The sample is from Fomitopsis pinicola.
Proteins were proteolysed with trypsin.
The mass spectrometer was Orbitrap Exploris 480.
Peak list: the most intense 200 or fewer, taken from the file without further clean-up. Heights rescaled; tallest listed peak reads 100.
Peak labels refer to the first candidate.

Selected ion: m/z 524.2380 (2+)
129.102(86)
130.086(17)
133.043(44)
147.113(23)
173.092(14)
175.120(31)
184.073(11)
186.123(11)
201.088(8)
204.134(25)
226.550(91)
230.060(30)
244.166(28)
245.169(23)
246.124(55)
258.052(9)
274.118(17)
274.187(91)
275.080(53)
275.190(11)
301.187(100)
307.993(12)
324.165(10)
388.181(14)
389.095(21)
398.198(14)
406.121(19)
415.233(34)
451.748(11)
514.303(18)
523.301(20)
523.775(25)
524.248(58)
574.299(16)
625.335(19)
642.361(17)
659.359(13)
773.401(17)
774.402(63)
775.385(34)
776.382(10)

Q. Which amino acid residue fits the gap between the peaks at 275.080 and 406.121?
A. Delta = 131.041; match: methionine (M) (residue mass 131.040).

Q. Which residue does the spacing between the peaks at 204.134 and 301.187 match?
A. Here the gap is 97.053, a match for proline (P) with its residue mass of 97.053.

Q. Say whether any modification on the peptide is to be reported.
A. Yes. Modification list: carbamidomethylation on C1.

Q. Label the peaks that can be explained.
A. 147.113 y1 | 204.134 y2 | 301.187 y3 | 415.233 y4 | 514.303 y5 | 642.361 y6 | 773.401 y7 | 275.080 b2 | 406.121 b3 | 129.102 y1-18 | 130.086 y1-17 | 186.123 y2-18 | 398.198 y4-17 | 625.335 y6-17 | 258.052 b2-17 | 389.095 b3-17 | 133.043 a1

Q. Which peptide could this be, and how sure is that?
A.
1) C[+57.0215]NMQVNPGK (99%)